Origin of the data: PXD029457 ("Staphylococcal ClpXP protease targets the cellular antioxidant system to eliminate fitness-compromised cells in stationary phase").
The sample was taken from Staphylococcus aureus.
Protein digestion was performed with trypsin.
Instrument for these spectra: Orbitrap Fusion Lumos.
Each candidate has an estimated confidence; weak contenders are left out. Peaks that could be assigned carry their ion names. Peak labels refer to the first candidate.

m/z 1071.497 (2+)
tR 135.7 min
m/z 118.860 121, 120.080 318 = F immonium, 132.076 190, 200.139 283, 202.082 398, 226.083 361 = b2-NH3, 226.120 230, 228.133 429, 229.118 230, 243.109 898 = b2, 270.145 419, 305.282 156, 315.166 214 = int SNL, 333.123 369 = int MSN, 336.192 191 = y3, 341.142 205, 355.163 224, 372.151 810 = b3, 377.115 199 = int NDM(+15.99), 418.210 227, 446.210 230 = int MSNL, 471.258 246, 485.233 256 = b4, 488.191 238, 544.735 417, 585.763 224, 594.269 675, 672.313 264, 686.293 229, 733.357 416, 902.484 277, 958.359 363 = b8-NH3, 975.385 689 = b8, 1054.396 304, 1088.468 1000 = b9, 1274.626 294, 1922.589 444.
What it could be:
- NQELNNDM(+15.99)IVSTVMSNLGF - 90%
Share of listed intensity explained: 45%; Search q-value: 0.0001; Source protein: Phosphoglucosamine mutase (glmM, P65704); Position in protein: 274-292; Stretches of unproven order: N1-Q2, N5-M8, V10-N16, L17-F19